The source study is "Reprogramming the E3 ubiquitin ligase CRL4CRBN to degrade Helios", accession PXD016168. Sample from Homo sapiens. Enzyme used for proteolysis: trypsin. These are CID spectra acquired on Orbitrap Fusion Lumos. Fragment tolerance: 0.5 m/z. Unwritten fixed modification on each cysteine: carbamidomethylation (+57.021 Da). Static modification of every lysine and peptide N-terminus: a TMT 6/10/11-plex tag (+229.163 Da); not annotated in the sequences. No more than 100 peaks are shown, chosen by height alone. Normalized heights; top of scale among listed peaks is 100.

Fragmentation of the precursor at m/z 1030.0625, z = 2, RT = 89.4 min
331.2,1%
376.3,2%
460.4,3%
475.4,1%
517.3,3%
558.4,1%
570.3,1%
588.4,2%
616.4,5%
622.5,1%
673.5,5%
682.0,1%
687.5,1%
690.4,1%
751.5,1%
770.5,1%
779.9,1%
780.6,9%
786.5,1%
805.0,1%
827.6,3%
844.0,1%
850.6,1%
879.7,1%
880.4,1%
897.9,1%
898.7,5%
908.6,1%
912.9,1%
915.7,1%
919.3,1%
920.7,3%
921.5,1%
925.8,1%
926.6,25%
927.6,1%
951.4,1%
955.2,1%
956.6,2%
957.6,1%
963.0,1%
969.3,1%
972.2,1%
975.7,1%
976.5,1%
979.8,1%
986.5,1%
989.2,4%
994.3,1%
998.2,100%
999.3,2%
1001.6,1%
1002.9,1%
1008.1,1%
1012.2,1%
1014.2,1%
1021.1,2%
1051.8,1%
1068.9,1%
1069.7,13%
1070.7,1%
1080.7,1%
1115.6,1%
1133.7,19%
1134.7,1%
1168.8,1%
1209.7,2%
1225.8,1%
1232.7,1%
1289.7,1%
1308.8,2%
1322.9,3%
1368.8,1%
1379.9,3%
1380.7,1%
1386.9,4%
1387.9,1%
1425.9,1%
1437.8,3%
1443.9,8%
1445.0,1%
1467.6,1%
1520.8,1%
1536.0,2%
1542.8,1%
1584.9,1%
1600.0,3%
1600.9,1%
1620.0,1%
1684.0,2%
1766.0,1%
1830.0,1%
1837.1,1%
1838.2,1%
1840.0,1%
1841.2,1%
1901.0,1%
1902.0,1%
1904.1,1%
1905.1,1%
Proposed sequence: TEGVGPGVPGEVEM[Oxidation]VK, probability 0.99
Chemical formula: C84[13C]8H153N19[15N]2O29S
Calculated monoisotopic mass: 2058.1073 Da
Mass error: +1.5 ppm
Share of listed intensity explained: 32%
Species: Homo sapiens
Residues whose order the peaks leave open: T1-E2, P6-G7, P9-E13, M14-V15
Fragment matches:
460.4 → b2
517.3 → b3
588.4 → a4
616.4 → b4
673.5 → b5
827.6 → b7
898.7 → a8
926.6 → b8
927.6 → b8 isotope
1133.7 → y8
1134.7 → y8 isotope
1386.9 → y11
1387.9 → y11 isotope
1437.8 → b13
1443.9 → y12
1445.0 → y12 isotope
1600.0 → y14
1600.9 → y14 isotope
1684.0 → b15